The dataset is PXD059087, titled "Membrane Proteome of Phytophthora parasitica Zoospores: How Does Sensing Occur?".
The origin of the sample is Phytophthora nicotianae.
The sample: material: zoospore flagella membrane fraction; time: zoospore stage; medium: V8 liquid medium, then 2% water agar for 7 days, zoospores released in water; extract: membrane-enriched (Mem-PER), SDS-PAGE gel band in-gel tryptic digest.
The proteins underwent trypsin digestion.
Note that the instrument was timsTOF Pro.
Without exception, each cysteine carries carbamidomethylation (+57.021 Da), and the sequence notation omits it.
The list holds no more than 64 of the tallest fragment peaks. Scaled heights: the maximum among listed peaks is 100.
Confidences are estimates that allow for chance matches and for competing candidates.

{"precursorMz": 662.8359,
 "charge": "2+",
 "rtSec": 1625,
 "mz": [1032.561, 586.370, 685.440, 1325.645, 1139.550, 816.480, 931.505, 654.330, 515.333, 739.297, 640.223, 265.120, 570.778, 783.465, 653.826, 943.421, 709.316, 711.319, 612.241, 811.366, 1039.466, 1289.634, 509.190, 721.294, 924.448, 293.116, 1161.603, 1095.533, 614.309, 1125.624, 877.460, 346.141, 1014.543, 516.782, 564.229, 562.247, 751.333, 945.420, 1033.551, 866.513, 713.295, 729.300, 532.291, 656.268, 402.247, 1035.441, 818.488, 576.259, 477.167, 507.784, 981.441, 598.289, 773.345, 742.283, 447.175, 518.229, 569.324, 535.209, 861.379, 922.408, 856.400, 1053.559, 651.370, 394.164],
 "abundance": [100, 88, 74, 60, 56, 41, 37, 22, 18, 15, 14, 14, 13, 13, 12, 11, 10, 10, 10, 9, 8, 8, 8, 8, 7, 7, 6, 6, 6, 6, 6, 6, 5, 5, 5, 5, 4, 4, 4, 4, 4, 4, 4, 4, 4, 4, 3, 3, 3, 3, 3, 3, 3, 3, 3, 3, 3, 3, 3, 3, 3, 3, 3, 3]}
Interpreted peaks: y3 +QVR = 402.247, y4 +L = 515.333, y5 +A = 586.370, y6 +V = 685.440, y7 +M = 816.480, y8 +D = 931.505, y9 +T = 1032.561, y9²⁺ = 516.782, y10 +E = 1161.603, b2 +YE = 293.116, b3 +T = 394.164, b4 +D = 509.190, b5 +M = 640.223, b6 +V = 739.297, y9-H2O = 1014.543, y9-H2O²⁺ = 507.784, b6-H2O = 721.294, a2 = 265.120, a5 = 612.241, precursor-H2O²⁺ = 653.826, precursor-NH3²⁺ = 654.330, ETDM internal = 477.167
Ranking: {"YETDMVALQVR": "high, 99%"}
Monoisotopic mass: 1323.6493 Da
Error: +6.0 ppm
Share of listed intensity explained: 60%
Cleavages seen: 8 of 10
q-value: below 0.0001
Order taken from the database: Q9-R11